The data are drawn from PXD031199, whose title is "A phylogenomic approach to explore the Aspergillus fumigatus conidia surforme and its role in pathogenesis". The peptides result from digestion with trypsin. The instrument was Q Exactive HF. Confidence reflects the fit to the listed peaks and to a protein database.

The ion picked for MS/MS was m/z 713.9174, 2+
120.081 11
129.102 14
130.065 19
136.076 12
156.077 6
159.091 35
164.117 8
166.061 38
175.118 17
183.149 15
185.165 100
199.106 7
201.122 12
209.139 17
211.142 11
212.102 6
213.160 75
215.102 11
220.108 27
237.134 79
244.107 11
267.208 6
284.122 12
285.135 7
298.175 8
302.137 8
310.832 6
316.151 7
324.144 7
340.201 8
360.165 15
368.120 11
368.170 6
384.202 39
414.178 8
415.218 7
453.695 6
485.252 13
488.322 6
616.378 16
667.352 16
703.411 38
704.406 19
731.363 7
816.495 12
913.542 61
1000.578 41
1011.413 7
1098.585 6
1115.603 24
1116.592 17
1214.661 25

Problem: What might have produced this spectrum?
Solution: LVVDSPISGASLIR (99%)

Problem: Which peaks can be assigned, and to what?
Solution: 175.118 = y1, 488.322 = y4, 616.378 = y6, 703.411 = y7, 816.495 = y8, 913.542 = y9, 1000.578 = y10, 1115.603 = y11, 1214.661 = y12, 213.160 = b2, 1098.585 = y11-NH3, 185.165 = a2, 183.149 = int. PI-CO, 201.122 = int. IS, 211.142 = int. PI, 215.102 = int. VD, 284.122 = int. VDS-H2O, 298.175 = int. SPI, 302.137 = int. VDS

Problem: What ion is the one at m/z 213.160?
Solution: What appears at m/z 213.160 is b2, namely the first 2 residues (LV), charge 1+.

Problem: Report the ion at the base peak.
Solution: The ion at m/z 185.165 is a2, corresponding to the first 2 residues (LV), charge 1+, minus CO.

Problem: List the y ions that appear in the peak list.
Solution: y1, y4, y6, y7, y8, y9, y10, y11 and y12.